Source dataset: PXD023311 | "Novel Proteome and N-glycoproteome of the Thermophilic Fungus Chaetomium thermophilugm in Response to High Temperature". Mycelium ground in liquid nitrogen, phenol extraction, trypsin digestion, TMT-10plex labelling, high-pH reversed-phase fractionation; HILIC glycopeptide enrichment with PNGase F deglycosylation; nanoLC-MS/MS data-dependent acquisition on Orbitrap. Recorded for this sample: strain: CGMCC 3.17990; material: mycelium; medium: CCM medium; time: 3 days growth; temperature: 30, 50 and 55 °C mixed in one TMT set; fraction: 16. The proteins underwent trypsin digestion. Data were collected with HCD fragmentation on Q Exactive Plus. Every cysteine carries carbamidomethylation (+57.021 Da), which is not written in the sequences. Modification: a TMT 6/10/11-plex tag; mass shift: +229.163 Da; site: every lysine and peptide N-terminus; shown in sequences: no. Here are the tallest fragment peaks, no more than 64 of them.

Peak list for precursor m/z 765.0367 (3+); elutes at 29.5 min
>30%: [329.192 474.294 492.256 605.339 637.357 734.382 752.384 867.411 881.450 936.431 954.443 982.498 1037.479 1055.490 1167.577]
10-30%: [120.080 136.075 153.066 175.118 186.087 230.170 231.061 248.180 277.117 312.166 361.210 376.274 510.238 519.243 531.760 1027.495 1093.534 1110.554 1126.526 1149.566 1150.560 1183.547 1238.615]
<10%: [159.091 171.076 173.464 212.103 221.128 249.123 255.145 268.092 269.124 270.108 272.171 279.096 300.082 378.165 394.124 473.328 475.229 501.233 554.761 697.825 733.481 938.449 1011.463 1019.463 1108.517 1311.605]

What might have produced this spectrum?
MLYDDSTAGQTFELYGPR
Estimated confidence: 99%

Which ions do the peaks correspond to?
120.080 F immonium; 136.075 Y immonium; 175.118 y1; 186.087 int. GQ; 221.128 int. TF-28; 230.170 cleaved tag; 231.061 int. DD; 249.123 int. TF; 255.145 y2-17; 272.171 y2; 277.117 int. FE; 279.096 int. YD; 312.166 y3-17; 329.192 y3; 361.210 b1; 378.165 int. TFE; 394.124 int. YDD; 474.294 b2; 475.229 y4-17; 492.256 y4; 605.339 y5; 637.357 b3; 734.382 y6; 752.384 b4; 867.411 b5; 881.450 y7; 936.431 b6-18; 954.443 b6; 982.498 y8; 1027.495 a7; 1037.479 b7-18; 1055.490 b7; 1093.534 y9-17; 1108.517 b8-18; 1110.554 y9; 1126.526 b8; 1149.566 y10-18; 1150.560 y10-17; 1167.577 y10; 1183.547 b9; 1238.615 y11; 1311.605 b10

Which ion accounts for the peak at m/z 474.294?
The signal at m/z 474.294 is annotated b2: the first 2 residues (ML), charge 1+.

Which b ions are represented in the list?
b1, b2, b3, b4, b5, b6, b7, b8, b9 and b10.

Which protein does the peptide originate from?
NADH dehydrogenase (Ubiquinone)-like protein (CTHT_0048740, G0SB35, Chaetomium thermophilum), residues 234 to 251.